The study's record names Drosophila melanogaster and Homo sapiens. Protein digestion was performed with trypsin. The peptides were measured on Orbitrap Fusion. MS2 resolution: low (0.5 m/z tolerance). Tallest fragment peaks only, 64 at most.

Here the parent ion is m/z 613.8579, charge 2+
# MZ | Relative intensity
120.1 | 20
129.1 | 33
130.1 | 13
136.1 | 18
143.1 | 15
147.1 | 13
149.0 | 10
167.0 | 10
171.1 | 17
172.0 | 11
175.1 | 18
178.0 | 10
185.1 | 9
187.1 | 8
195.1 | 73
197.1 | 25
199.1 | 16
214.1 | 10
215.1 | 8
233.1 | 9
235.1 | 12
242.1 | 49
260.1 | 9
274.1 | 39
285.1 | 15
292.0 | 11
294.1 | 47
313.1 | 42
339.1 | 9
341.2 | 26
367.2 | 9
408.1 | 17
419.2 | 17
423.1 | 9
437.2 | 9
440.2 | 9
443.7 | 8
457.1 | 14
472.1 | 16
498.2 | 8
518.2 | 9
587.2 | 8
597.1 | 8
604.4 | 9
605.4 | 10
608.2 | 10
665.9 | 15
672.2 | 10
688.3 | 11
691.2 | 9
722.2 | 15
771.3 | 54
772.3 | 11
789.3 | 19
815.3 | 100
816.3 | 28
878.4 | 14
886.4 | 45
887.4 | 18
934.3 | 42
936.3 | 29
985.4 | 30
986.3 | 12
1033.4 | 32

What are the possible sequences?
{"AAVVAPSLVNSAK": 0.98}

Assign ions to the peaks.
815.3 y8, 242.1 b3, 886.4 y9, 313.1 a4, 129.1 y1-H2O, 985.4 y10, 816.3 y8 M+1, 341.2 b4, 887.4 y9 M+1, 419.2 y4, 143.1 b2, 147.1 y1, 986.3 y10 M+1, 214.1 a3, 518.2 y5, 443.7 y9^2+

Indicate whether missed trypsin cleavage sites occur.
There are none.

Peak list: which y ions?
y1, y4, y5, y8, y9 and y10.